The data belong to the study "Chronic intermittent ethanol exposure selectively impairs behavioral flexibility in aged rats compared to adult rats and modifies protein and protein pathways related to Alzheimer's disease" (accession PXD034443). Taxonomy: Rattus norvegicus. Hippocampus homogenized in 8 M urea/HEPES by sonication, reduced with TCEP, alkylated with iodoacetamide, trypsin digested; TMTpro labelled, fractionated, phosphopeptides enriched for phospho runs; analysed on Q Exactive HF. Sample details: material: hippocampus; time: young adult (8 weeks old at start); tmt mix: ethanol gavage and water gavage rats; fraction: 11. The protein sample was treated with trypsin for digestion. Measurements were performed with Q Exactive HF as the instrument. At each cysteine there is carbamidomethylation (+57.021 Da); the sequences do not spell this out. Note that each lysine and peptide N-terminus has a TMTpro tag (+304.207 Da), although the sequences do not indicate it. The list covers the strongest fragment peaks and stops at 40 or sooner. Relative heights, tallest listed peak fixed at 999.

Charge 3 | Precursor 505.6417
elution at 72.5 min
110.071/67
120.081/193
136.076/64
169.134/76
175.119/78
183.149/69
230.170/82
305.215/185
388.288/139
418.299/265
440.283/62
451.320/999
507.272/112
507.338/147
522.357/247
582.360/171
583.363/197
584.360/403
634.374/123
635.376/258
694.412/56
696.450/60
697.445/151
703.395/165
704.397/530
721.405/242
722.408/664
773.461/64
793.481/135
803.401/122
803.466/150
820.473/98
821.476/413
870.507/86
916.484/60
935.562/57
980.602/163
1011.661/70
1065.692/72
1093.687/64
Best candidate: LSESVLMK
Assignment confidence: 0.99
Not ruled out: n/a
Modified residues: only the fixed ones
Monoisotopic mass: 1513.9035 Da
Precursor mass error: -0.1 ppm
Intensity explained: 31%
Observed mass: 1513.903 Da
Order not fixed by the main ion series: S2-E3
Ion assignments: y(1) at 451.320, b(1) at 418.299, b(4) at 721.405, intact tag at 305.215, y(2) at 582.360, b(4)-H2O at 703.395, b(3) at 634.374, b(5) at 820.473